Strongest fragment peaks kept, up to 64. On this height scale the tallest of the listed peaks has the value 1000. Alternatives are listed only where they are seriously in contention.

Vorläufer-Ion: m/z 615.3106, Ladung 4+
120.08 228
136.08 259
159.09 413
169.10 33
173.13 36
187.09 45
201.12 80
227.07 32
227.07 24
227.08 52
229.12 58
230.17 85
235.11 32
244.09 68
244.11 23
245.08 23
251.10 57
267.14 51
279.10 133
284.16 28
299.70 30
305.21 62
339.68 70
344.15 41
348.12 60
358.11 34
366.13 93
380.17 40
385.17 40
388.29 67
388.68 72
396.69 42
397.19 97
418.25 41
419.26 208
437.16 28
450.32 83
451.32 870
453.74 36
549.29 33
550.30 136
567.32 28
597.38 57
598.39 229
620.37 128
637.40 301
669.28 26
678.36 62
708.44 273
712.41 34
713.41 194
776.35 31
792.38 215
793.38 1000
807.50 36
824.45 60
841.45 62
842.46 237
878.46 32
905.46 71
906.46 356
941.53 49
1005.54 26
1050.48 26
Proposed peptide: YDSAPATDGSGTALGWTVAWK[TMTpro]
Match confidence: 0.90
Lower-ranked matches: -
Modified residues: a TMTpro tag on K21; Chemical formula: C105[13C]7H165N25[15N]2O35; Calculated monoisotopic mass: 2457.2137 Da; Error: -0.2 ppm; Backbone bonds with an ion: 7 of 20; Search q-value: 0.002; Source protein: Streptavidin (P22629); Protein's organism: Streptomyces avidinii
Marked peaks: Imm-Y 136.08; Imm-W 159.09; a(2) 251.10; b(2) 279.10; intact tag 305.21; b(3)-18 348.12; b(3) 366.13; PATD internal 385.17; b(4) 437.16; y(1) 451.32; y(7)-18^2+ 567.32; y(2)-17 620.37; y(2) 637.40; y(3) 708.44; y(4) 807.50

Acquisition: Sample organism: Rattus norvegicus. Experimental condition: material: primary neurons. Proteins were proteolysed with trypsin. These spectra were measured on Orbitrap Exploris 480. Multiply charged fragments may be listed at their singly charged m/z, since the data were charge-deconvoluted.